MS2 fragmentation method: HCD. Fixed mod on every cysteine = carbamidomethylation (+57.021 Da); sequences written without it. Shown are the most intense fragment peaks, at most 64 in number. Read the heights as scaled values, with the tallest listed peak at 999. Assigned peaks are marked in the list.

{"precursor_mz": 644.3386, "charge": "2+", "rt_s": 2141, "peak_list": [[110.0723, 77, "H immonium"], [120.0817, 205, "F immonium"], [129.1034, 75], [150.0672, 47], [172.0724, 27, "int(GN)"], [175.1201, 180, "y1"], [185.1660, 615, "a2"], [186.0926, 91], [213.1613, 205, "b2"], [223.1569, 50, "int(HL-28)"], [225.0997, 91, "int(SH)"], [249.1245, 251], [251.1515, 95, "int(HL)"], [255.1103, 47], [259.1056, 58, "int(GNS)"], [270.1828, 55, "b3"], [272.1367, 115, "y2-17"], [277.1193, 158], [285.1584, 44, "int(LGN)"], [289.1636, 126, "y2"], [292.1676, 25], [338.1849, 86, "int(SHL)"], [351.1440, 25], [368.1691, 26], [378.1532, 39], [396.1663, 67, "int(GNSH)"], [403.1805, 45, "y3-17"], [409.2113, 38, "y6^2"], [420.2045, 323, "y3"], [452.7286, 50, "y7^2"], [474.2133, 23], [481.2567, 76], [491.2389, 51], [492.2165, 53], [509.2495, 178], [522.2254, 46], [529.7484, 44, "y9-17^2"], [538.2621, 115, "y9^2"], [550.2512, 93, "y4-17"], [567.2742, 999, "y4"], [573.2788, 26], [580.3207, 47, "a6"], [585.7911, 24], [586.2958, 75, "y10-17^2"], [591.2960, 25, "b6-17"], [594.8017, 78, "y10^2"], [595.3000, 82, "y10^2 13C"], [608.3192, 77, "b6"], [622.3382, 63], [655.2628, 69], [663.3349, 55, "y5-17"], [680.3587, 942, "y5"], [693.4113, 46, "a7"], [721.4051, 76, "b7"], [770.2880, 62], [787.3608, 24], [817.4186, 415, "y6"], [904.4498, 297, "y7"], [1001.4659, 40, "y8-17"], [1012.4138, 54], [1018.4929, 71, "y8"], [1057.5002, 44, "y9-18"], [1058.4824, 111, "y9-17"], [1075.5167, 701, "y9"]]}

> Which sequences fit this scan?
VLGNSHLFMNR
ID confidence: very strong, 99%
Alternative assignments: -

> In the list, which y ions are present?
y1, y2, y3, y4, y5, y6, y7, y8, y9 and y10.

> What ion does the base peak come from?
For m/z 567.2742, the assignment is y4: the last 4 residues (FMNR), charge 1+.

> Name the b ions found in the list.
b2, b3, b6 and b7.

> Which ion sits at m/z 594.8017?
m/z 594.8017 is identified as y10^2, representing the last 10 residues (LGNSHLFMNR), charge 2+.